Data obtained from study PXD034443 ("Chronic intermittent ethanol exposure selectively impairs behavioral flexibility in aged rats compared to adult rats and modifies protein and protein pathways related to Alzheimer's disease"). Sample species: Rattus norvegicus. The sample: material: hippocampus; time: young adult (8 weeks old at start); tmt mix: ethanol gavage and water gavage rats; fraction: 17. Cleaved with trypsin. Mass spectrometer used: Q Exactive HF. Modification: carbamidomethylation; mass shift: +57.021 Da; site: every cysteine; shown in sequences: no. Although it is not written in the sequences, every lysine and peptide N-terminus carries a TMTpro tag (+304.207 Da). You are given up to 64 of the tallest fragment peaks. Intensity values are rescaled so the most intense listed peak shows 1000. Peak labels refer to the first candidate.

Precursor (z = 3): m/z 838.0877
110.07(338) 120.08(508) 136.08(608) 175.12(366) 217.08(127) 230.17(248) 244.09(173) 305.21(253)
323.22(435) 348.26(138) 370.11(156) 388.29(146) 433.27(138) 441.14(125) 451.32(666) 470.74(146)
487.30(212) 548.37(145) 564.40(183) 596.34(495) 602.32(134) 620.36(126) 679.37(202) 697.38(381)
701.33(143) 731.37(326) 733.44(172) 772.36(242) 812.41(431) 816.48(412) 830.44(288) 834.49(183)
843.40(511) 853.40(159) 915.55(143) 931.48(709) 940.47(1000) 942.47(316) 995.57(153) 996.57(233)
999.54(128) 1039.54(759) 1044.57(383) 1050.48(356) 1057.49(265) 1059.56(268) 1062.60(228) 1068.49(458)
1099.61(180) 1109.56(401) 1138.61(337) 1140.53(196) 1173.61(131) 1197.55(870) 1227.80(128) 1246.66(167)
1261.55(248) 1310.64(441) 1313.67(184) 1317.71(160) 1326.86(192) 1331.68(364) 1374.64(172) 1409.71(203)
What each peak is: 175.12 is y1 +R, 487.30 is y4 +QLA, 602.32 is y5 +D, 731.37 is y6 +E, 830.44 is y7 +V, 931.48 is y8 +T, 1044.57 is y9 +I, 1173.61 is y10 +E, 1331.68 is y12 +GT, 853.40 is b4, 1068.49 is b6 +NT, 1313.67 is y12-H2O, 1050.48 is b6-H2O, 305.21 is cleaved tag
Possible sequences:
  W[Dioxidation]NTDNTLGTEITVEDQLAR (confidence 85%)
  something unlisted (confidence 15%)
Chemical formula: C100[13C]7H171N27[15N]2O40; Monoisotopic mass: 2511.2414 Da; Share of listed intensity explained: 23%; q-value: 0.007; Protein: Non-selective voltage-gated ion channel VDAC1 (Vdac1, Q9Z2L0); Protein positions: 75-93; Taxon: Rattus norvegicus; Measured neutral mass: 2511.241 Da
Likely also present: AGYTDQVVIGM[Oxidation]DVAASEFYR, charge 3, m/z 838.08; its peaks: 433.27 is b2, 596.34 is b3, 697.38 is b4, 701.33 is y5, 772.36 is y6, 812.41 is b5, 843.40 is y7, 940.47 is b6, 942.47 is y8, 1039.54 is b7, 1057.49 is y9, 1138.61 is b8, 1261.55 is y11, 1374.64 is y12